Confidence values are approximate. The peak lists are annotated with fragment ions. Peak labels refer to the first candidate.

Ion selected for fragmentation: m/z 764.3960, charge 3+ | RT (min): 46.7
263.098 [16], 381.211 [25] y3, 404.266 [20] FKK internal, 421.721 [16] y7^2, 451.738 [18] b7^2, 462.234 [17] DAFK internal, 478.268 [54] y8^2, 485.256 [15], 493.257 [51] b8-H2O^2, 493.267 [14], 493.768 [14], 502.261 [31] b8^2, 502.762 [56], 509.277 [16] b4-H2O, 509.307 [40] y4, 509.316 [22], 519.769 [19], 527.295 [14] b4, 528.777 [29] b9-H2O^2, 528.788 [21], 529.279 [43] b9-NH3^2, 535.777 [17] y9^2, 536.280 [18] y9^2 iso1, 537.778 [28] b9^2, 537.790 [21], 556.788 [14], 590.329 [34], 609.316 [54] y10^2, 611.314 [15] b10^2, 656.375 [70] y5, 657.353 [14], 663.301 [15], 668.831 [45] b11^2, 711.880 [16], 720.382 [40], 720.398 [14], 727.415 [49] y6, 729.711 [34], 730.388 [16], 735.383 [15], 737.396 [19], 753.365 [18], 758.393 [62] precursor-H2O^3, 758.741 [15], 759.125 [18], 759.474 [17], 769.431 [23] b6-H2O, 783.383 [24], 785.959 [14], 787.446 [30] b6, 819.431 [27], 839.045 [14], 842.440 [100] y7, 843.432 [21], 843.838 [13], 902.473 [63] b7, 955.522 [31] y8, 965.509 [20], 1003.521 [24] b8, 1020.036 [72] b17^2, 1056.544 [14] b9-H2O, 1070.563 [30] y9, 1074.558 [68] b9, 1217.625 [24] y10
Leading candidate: ELQRFLDTAFDLDAFKKFS
Confidence: high, 99%
Other possibilities: none in contention
Modifications: none
Chemical formula: C107H159N25O31
Monoisotopic mass: 2290.1634 Da
Precursor error: +1.2 ppm
Cleavages seen: 13 of 18
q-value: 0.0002
Taxon: Mus musculus
Precursor neutral mass: 2290.166 Da
Residues the ladder does not order: E1-R4, F5-L6, F18-S19

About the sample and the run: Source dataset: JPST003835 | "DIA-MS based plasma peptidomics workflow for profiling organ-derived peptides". Organism: Mus musculus. The sample: material: cerebellum; extract: endogenous peptide extract. Keep in mind that nobody digested this sample with a protease before measuring it. The peptides were measured on timsTOF HT.